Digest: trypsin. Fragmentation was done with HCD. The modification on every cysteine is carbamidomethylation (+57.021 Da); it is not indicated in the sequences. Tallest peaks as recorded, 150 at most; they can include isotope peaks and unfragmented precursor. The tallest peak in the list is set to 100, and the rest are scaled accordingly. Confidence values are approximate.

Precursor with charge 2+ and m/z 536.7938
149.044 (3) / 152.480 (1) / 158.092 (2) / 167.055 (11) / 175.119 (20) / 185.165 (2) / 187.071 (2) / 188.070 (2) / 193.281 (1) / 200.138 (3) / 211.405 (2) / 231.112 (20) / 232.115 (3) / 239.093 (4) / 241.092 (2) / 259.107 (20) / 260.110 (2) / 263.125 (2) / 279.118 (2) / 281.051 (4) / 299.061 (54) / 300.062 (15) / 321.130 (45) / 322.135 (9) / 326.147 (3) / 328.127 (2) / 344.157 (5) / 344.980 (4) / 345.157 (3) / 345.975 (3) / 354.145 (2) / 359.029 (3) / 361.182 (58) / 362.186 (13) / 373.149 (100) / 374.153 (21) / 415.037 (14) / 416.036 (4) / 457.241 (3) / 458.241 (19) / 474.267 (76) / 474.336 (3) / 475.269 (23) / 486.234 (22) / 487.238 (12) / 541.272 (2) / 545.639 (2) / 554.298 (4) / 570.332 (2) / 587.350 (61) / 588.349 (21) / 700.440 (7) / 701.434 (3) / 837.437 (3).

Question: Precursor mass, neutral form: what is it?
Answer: It comes to 1071.573 Da, via (m/z − 1.00728) × 2.

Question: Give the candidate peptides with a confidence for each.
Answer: (-17.03)-QFNLLIGER
How sure: 99%

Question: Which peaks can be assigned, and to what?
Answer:
158.092: y_1-NH3
175.119: y_1
187.071: internal GE
231.112: a_2
232.115: a_2 M+1
259.107: b_2
260.110: b_2 M+1
344.157: y_3-NH3
361.182: y_3
362.186: y_3 M+1
373.149: b_3
374.153: b_3 M+1
457.241: y_4-NH3
458.241: a_4
474.267: y_4
475.269: y_4 M+1
486.234: b_4
487.238: b_4 M+1
587.350: y_5
588.349: y_5 M+1
700.440: y_6

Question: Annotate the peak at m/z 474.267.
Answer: The ion y_4 accounts for m/z 474.267: the last 4 residues (IGER), charge 1+.